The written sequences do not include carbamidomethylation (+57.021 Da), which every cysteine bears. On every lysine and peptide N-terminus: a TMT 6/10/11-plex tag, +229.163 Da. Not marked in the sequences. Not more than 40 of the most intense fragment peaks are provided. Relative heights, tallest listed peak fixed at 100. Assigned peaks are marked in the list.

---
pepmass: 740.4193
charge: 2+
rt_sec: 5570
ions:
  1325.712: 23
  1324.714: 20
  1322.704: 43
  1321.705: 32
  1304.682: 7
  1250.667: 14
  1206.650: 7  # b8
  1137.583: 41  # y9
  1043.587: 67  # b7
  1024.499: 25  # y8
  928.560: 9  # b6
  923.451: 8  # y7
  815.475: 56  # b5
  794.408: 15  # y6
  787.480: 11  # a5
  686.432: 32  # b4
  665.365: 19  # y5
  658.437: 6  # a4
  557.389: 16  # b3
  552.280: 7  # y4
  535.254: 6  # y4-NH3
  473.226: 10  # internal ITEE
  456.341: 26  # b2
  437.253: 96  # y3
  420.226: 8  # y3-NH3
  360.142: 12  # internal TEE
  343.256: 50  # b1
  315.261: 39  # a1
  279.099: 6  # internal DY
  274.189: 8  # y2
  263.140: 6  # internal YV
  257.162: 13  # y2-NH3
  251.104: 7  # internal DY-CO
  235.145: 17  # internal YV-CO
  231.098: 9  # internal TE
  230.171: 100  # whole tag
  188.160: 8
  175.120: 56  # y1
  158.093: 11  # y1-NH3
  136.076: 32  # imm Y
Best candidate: IITEEIDYVR, firm, 99%
Precursor error: +3.8 ppm; Intensity explained: 85%; Bond coverage: 9 of 9; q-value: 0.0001; Protein: Peptidase M16 domain protein (Dhaf_3667, B8FQZ7); Residues: 13-22; Order taken from the database: none

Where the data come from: Sampled organism(s): Desulfitobacterium hafniense DCB-2. Experimental condition: strain: DCB-2; material: cells; extract: OFF-Gel peptide fraction; fraction: 01. Proteolysis was carried out with trypsin. The fragmentation method was HCD, and the measurements were made on Orbitrap Fusion Lumos.